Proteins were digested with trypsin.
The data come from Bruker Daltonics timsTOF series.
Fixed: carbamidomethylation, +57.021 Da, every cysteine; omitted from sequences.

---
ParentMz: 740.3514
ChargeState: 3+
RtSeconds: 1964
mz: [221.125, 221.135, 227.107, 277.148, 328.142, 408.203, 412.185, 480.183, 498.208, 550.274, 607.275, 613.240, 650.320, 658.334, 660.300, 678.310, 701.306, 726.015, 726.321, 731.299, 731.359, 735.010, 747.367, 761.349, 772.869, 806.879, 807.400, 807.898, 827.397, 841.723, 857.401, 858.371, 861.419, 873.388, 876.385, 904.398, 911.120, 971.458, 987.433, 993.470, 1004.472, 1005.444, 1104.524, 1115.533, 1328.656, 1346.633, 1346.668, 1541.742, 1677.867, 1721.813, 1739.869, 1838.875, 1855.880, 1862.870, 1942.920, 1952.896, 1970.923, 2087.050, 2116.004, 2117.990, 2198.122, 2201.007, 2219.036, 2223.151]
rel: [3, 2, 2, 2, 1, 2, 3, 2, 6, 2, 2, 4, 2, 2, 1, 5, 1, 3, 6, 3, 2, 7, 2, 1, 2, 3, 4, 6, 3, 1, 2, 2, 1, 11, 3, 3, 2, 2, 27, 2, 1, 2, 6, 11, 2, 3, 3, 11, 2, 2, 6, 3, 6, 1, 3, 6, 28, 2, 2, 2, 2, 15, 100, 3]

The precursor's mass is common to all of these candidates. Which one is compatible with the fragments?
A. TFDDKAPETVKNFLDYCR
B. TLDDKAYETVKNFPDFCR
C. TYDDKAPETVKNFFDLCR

Answer: A

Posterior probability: 99%
Assigned peaks: 221.13 -> a(2), 498.21 -> y(3), 607.28 -> b(5), 613.24 -> y(4), 658.33 -> y(10)^2, 660.30 -> b(6)-H2O, 678.31 -> b(6), 726.32 -> y(5), 747.37 -> b(13)^2, 806.88 -> y(13)^2, 861.42 -> b(15)^2, 873.39 -> y(6), 904.40 -> b(8), 987.43 -> y(7), 1005.44 -> b(9), 1104.52 -> b(10), 1115.53 -> y(8), 1328.66 -> b(12)-H2O, 1346.67 -> b(12), 1541.74 -> y(12), 1721.81 -> b(15), 1838.88 -> y(15)-NH3, 1855.88 -> y(15), 1952.90 -> y(16)-H2O, 1970.92 -> y(16), 2117.99 -> y(17), 2219.04 -> p